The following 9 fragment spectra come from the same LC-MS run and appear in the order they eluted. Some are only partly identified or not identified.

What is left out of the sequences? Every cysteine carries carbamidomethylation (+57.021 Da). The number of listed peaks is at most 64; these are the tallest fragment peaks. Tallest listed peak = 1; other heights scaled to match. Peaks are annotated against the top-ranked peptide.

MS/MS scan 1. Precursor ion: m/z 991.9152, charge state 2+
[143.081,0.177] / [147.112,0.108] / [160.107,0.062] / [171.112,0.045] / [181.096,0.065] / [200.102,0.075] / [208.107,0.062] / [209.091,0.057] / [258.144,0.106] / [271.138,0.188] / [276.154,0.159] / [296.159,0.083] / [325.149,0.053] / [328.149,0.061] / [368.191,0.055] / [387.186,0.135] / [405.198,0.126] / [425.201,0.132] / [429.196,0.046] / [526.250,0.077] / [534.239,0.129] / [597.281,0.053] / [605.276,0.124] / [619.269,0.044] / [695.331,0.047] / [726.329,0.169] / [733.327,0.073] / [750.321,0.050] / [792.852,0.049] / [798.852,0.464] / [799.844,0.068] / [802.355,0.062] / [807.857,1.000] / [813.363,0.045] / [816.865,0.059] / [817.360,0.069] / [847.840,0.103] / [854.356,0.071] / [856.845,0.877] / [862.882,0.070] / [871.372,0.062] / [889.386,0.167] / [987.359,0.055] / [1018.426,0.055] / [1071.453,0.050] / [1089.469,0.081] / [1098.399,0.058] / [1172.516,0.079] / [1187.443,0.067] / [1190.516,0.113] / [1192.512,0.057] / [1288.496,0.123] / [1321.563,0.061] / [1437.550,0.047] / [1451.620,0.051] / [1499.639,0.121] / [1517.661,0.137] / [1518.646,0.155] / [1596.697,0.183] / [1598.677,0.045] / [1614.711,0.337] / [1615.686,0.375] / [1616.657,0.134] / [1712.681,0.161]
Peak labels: y1 (147.112), y2 (276.154), y3 (405.198), y4 (534.239), y5 (605.276), y6 (733.327), y8 (987.359), y10 (1187.443), y11 (1288.496), y15 (1712.681), y15²⁺ (856.845), b2 (143.081), b3 (271.138), b4 (368.191), b7 (695.331), y2-H2O (258.144), y3-H2O (387.186), y7-H3PO4 (802.355), y8-H3PO4 (889.386), y9-H3PO4 (1018.426), y9-H2O (1098.399), y10-H3PO4 (1089.469), y11-H3PO4 (1190.516), y14-H3PO4 (1517.661), y15-H3PO4 (1614.711), y15-H3PO4²⁺ (807.857), y15-H2O²⁺ (847.840), int AQ (200.102), int PPT (296.159), int PTE (328.149), int PPTE (425.201), int PTET (429.196), int PPTET (526.250), int PPTETA (597.281)
Candidate peptides:
#1 AAQPPTETAESS[+79.9663]QAEEEK 85%
#2 AAQPPTETAES[+79.9663]SQAEEEK 15%
Localization is not certain.
Modified residues: phosphorylation on S12 | Mass error: +0.2 ppm | Backbone bonds with an ion: 12 of 17 | From protein: Neuromodulin (Gap43, P07936)

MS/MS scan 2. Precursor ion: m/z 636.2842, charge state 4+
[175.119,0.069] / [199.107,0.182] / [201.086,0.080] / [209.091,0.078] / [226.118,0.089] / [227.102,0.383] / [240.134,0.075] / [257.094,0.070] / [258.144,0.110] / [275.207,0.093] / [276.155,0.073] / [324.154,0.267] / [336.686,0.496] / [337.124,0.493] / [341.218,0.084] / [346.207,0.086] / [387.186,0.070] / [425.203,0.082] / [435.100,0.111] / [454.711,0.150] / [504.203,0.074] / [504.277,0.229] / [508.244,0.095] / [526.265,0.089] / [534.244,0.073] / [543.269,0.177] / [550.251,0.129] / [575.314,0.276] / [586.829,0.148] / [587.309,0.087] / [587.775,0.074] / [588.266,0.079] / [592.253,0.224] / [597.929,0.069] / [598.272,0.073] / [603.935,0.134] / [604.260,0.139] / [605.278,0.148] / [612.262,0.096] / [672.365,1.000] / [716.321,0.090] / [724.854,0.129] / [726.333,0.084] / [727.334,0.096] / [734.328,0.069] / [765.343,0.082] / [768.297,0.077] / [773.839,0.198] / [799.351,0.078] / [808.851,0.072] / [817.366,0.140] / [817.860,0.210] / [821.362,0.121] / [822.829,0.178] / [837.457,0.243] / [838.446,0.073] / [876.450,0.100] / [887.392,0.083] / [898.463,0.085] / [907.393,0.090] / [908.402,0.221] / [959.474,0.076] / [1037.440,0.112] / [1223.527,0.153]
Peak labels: y3 (346.207), y5 (504.277), y6 (575.314), y7 (672.365), y7²⁺ (336.686), y9 (898.463), y22⁴⁺ (604.260), b8 (876.450), b14²⁺ (822.829), y2-NH3 (258.144), y14-H2O²⁺ (734.328), b9-H3PO4 (959.474), b11-H3PO4 (1223.527), b11-H3PO4²⁺ (612.262), b14-H3PO4²⁺ (773.839), int PAG (226.118), int PPE (324.154), int PAGTAQ (526.265), int PPEPE (550.251)
Candidate peptides:
#1 KTSNSTEKT[+79.9663]PS[+79.9663]PPEPEPAGTAQK 50%
#2 KTSNS[+79.9663]TEKTPS[+79.9663]PPEPEPAGTAQK 10%
#3 KTS[+79.9663]NSTEKTPS[+79.9663]PPEPEPAGTAQK 5%
Localization is not certain.

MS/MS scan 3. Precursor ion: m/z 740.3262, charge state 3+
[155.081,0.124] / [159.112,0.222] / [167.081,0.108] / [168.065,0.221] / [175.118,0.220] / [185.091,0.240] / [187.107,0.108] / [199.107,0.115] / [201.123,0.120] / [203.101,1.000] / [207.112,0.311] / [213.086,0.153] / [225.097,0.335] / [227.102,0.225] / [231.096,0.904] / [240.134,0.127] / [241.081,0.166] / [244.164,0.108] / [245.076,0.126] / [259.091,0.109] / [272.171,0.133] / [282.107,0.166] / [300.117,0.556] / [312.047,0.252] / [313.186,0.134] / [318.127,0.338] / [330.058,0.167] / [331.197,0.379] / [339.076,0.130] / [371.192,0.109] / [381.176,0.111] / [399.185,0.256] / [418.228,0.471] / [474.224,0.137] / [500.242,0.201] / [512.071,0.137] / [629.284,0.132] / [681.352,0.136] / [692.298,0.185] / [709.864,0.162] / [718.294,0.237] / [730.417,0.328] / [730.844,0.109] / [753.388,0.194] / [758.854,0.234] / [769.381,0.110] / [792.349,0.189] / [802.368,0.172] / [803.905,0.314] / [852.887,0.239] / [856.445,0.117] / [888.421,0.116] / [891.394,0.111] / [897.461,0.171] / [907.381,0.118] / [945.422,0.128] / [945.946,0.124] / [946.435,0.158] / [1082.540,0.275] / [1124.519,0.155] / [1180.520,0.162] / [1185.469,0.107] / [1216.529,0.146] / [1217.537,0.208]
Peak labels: y3 (331.197), y4 (418.228), y11 (1180.520), b2 (231.096), b3 (318.127), y3-H2O (313.186), y9-H3PO4 (856.445), y11-H3PO4 (1082.540), y15-H3PO4²⁺ (758.854), y16-H3PO4²⁺ (802.368), y17-H3PO4²⁺ (852.887), y19-H3PO4²⁺ (945.946), b2-H2O (213.086), b3-H2O (300.117), b4-H2O (399.185), a2 (203.101), int GP (155.081), int SV-CO (159.112), int PS-H2O (167.081), int PS (185.091), int SV (187.107), int PE-CO (199.107), int VT (201.123), int PE (227.102)
Candidate peptides:
#1 TESVTSGPLS[+79.9663]PEGS[+79.9663]PSKSPSK 85%
Modified residues: phosphorylation on S10 and phosphorylation on S14 | Mass error: +5.6 ppm | Backbone bonds with an ion: 5 of 20 | From protein: Beta-adducin (Add2, Q05764)

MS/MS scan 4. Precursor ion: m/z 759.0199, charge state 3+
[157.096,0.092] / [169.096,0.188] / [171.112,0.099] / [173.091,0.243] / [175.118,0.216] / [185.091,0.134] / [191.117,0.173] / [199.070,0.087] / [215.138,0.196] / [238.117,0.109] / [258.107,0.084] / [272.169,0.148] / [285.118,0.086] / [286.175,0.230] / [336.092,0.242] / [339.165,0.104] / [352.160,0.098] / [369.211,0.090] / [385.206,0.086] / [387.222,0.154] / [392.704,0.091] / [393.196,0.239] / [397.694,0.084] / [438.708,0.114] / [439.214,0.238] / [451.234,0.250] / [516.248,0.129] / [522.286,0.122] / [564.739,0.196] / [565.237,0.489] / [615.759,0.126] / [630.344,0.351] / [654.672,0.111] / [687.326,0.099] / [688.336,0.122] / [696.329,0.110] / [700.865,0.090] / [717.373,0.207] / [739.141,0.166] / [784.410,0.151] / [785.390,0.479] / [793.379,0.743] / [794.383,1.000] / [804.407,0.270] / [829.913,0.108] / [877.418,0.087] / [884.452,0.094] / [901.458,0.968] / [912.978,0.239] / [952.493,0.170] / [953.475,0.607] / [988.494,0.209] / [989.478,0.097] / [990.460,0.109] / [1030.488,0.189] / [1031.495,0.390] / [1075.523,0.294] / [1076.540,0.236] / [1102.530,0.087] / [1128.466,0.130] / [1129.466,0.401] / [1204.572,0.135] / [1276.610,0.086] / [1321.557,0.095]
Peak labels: y6 (630.344), y7 (717.373), y8 (804.407), y9 (901.458), y9²⁺ (451.234), y10 (988.494), y11 (1075.523), y12 (1204.572), b2 (171.112), b12-H3PO4 (1276.610)
Candidate peptides:
#1 GLKKDS[+79.9663]FSQESSPSSPSDLAK 50%
#2 GLKKDSFS[+79.9663]QESSPSSPSDLAK 40%
Localization is not certain.

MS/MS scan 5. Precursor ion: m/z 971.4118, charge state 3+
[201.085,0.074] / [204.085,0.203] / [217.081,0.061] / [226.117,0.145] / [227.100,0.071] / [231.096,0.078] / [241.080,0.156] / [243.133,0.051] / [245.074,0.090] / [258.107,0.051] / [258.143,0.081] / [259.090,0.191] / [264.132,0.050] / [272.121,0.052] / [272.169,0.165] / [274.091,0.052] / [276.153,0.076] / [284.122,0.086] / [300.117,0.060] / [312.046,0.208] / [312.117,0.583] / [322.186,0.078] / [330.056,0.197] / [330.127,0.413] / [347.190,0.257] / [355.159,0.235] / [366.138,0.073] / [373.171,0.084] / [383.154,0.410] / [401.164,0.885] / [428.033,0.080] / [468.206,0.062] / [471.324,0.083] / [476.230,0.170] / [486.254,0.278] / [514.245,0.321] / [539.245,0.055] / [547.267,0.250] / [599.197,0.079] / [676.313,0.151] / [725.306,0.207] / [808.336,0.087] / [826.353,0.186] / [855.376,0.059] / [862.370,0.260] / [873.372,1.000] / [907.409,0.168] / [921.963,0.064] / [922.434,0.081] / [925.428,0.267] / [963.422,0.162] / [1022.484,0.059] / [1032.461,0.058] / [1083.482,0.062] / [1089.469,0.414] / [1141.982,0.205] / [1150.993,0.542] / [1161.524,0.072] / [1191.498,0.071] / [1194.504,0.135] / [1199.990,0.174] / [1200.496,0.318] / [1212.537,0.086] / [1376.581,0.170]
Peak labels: y2 (276.153), y3 (347.190), y4 (476.230), y5 (547.267), y6 (676.313), y8 (862.370), y9 (963.422), y24²⁺ (1199.990), b2 (259.090), b3 (330.127), b4 (401.164), b5 (514.245), y2-H2O (258.143), y11-H3PO4 (1089.469), y14-H3PO4 (1376.581), y24-H3PO4²⁺ (1150.993), b2-H2O (241.080), b3-H2O (312.117), b4-H2O (383.154), a2 (231.096), a4 (373.171), a5 (486.254), int EA (201.085), int TD (217.081), int AGE (258.107), int EAA (272.121), int PPGTD (468.206), int PPGTDA (539.245), y24²⁺ iso1 (1200.496)
Candidate peptides:
#1 EEAAIPPGTDAGETVGTEGS[+79.9663]TGEEAEAEK 90%
Modified residues: phosphorylation on S20 | Mass error: +0.1 ppm | Backbone bonds with an ion: 11 of 28 | From protein: Amphiphysin (Amph, O08838)

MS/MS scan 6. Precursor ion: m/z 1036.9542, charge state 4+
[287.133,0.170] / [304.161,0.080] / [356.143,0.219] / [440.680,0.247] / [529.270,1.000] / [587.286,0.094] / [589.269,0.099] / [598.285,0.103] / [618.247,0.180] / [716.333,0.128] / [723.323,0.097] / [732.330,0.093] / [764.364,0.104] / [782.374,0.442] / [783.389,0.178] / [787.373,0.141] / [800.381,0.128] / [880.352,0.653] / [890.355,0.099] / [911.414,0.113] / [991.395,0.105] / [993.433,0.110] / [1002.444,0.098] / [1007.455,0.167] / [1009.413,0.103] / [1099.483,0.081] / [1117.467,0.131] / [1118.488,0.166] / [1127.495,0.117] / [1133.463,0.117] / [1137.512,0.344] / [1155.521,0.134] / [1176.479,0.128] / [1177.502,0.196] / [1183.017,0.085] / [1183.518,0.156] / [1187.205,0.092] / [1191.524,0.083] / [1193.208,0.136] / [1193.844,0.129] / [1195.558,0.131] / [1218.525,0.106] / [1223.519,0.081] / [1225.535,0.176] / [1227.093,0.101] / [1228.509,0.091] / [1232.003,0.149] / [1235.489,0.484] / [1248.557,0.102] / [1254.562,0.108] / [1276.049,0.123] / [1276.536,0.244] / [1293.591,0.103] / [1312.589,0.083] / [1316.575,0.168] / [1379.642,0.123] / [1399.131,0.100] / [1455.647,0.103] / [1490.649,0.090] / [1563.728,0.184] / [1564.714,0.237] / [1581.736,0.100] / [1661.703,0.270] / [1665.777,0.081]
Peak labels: y2 (304.161), y4 (529.270), y7 (880.352), y7²⁺ (440.680), y10 (1235.489), y10²⁺ (618.247), y14 (1661.703), y20²⁺ (1176.479), y22²⁺ (1276.049), y33³⁺ (1225.535), b3 (287.133), b10 (1002.444), b13 (1293.591), b17 (1665.777), b27²⁺ (1399.131), b28²⁺ (1455.647), y5-H3PO4 (598.285), y7-H3PO4 (782.374), y8-H3PO4 (911.414), y8-H2O (991.395), y10-H3PO4 (1137.512), y12-H3PO4 (1379.642), y14-H3PO4 (1563.728), y20-H3PO4²⁺ (1127.495), y21-H3PO4²⁺ (1191.524), y21-NH3²⁺ (1232.003), b13-NH3 (1276.536), b15-H2O²⁺ (732.330), int PEE (356.143)
Candidate peptides:
#1 ASQPSPPAHEAGYSTLAQSYTSDHPSELPEEPSS[+79.9663]PQER 80%
#2 ASQPSPPAHEAGYSTLAQSYTSDHPSELPEEPS[+79.9663]SPQER 5%
Localization is not certain.
From protein: Microtubule-associated protein 2 (Map2, P15146)

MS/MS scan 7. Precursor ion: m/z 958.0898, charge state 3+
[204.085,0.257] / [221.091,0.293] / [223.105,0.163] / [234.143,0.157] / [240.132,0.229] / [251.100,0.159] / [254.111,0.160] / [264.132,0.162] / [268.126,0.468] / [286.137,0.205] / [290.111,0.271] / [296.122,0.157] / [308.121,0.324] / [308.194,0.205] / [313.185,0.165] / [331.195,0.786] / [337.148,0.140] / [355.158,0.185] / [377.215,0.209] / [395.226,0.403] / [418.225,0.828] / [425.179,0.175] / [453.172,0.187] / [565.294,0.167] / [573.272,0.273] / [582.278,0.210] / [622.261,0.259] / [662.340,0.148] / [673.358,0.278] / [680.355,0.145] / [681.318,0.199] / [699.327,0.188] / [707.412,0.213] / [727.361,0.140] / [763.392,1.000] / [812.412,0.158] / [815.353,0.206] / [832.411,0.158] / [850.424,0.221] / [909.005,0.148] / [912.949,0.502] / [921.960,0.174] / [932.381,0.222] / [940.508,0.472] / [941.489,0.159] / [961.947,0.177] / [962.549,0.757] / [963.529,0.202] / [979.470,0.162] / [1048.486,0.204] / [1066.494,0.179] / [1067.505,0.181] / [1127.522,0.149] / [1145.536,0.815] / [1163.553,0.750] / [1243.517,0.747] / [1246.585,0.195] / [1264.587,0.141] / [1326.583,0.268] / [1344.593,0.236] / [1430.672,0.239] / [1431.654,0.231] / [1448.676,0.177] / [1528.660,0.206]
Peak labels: y2 (234.143), y3 (331.195), y4 (418.225), y5 (565.294), y7 (763.392), y8 (850.424), y9 (979.470), y11 (1243.517), y11²⁺ (622.261), y25²⁺ (1326.583), b2 (221.091), b3 (308.121), b13 (1344.593), y3-H2O (313.185), y8-H2O (832.411), y10-H3PO4 (1048.486), y11-H3PO4 (1145.536), y11-H3PO4²⁺ (573.272), y12-H3PO4 (1246.585), y14-H3PO4 (1430.672), y18-H3PO4²⁺ (912.949), b3-H2O (290.111), b4-H2O (453.172), int YS-CO (223.105), int YS (251.100), int PST-H2O (268.126), int PST (286.137), int PPL (308.194), int SPPL (395.226)
Candidate peptides:
#1 GYSYFTGSSPPLSPSTPS[+79.9663]ESPTFSPSK 60%
#2 GYSYFTGSSPPLS[+79.9663]PSTPSESPTFSPSK 25%
#3 GYSYFTGSSPPLSPSTPSES[+79.9663]PTFSPSK 5%
Localization is not certain.
From protein: Protein bassoon (Bsn, O88778)

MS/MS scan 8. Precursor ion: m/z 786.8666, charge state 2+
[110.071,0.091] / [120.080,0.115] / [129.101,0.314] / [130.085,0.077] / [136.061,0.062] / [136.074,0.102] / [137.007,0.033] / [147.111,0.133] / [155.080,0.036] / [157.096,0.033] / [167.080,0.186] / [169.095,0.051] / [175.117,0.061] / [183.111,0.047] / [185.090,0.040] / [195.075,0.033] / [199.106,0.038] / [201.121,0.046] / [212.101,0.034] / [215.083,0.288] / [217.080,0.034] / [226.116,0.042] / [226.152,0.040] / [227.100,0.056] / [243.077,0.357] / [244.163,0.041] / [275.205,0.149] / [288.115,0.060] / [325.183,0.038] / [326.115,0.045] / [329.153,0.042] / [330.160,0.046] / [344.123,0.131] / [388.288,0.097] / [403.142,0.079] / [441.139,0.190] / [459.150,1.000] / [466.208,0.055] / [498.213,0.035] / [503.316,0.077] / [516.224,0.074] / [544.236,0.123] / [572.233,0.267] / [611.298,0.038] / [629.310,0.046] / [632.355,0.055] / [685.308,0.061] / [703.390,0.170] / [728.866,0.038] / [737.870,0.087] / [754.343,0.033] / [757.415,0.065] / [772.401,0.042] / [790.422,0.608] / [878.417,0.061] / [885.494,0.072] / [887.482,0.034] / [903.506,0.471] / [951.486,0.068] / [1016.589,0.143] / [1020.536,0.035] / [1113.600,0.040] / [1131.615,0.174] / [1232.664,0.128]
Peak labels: y1 (147.111), y2 (275.205), y3 (388.288), y4 (503.316), y5 (632.355), y6 (703.390), y7 (790.422), y8 (903.506), y9 (1016.589), y10 (1131.615), y11 (1232.664), y1-H2O (129.101), y1-NH3 (130.085), y8-H2O (885.494), y10-H2O (1113.600), b2-H3PO4 (243.077), b3-H3PO4 (344.123), b4-H3PO4 (459.150), b5-H3PO4 (572.233), p-H3PO4²⁺ (737.870), int LS-H2O (183.111), int LS (201.121), int TD (217.080), int SAE (288.115), int TDL (330.160), int SAED (403.142)
Candidate peptides:
#1 [+42.0106]-S[+79.9663]MTDLLSAEDIKK 95%
Modified residues: acetylation on the N-terminus and phosphorylation on S1 | Mass error: +2.1 ppm | Backbone bonds with an ion: 11 of 12 | From protein: Parvalbumin alpha (Pvalb, P02625)

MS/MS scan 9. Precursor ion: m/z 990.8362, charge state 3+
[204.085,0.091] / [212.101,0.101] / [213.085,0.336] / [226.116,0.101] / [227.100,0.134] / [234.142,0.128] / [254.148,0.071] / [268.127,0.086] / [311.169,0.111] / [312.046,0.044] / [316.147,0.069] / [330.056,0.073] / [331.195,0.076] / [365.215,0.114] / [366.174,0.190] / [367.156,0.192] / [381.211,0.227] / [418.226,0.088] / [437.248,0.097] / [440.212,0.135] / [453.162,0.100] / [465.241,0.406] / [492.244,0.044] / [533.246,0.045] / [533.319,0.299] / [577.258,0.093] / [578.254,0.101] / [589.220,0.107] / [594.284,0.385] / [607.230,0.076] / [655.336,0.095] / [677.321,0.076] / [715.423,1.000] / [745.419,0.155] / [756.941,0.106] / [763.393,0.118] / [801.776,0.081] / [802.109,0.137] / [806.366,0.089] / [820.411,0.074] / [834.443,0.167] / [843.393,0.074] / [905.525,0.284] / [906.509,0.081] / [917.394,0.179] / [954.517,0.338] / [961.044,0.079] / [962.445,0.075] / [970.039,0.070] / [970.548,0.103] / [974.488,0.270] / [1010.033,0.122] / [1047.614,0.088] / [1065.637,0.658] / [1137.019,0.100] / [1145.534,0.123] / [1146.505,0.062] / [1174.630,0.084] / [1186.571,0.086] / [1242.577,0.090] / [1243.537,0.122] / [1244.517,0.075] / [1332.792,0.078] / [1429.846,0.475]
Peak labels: y2 (234.142), y7 (715.423), y10 (1065.637), y10²⁺ (533.319), y13 (1332.792), y14 (1429.846), y18²⁺ (954.517), y10-H2O (1047.614), y15-H3PO4²⁺ (756.941), y18-H3PO4²⁺ (905.525), y19-H3PO4²⁺ (970.039), y19-H2O²⁺ (1010.033), b4-NH3 (453.162), b6-NH3 (607.230), b9-NH3 (917.394), int PN (212.101), int PD (213.085), int EP (227.100), int PNV (311.169), int PPAV (365.215), int PGPN (366.174), int PDPG (367.156), int PNVE (440.212), int PGPNV (465.241), int PDPGPN (578.254), int PGPNVE (594.284), y19-H3PO4²⁺ iso1 (970.548)
Candidate peptides:
#1 QEPDPGPNVEPSIT[+79.9663]PPAVPPRAPISLSK 85%
#2 QEPDPGPNVEPS[+79.9663]ITPPAVPPRAPISLSK 5%
Localization is not certain.
Modified residues: phosphorylation on T14 | Mass error: -1.1 ppm | Backbone bonds with an ion: 6 of 27

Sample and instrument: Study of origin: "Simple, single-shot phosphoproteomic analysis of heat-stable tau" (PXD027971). The study's record names Macaca mulatta and Rattus norvegicus. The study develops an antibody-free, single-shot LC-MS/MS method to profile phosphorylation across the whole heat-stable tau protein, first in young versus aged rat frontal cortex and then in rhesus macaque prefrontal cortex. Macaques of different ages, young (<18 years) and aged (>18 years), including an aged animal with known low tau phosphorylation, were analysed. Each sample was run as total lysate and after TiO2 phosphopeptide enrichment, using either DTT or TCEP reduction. Protease: trypsin. The peptides were measured on Q Exactive.